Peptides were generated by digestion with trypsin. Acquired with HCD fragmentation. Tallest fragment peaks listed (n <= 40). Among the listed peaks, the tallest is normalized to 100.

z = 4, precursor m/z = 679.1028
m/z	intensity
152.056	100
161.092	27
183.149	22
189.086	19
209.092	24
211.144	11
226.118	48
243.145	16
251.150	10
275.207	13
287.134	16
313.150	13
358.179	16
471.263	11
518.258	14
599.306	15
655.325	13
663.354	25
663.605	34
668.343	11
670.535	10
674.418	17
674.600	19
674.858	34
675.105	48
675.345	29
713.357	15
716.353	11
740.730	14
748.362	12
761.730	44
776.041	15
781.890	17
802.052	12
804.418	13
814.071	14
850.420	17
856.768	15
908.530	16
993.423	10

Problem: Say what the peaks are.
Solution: 275.21: y2, 674.42: y6, 908.53: y8, 599.31: y10++, 713.36: y12++, 781.89: y13++, 850.42: y14++, 761.73: y19+++, 189.09: b2, 776.04: b20+++, 161.09: a2, 674.60: prec-H2O++++, 287.13: internal SQA, 358.18: internal PLM[Oxidation], 471.26: internal PLM[Oxidation]I

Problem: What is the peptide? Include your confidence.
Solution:
* TSNKPLM[Oxidation]IIHHLDEC[Carbamidomethyl]PHSQALKK - 99%

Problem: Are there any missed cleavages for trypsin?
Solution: 1 (after K22).

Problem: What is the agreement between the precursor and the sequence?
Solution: The m/z calculates to 679.1033, so the error is -0.7 ppm.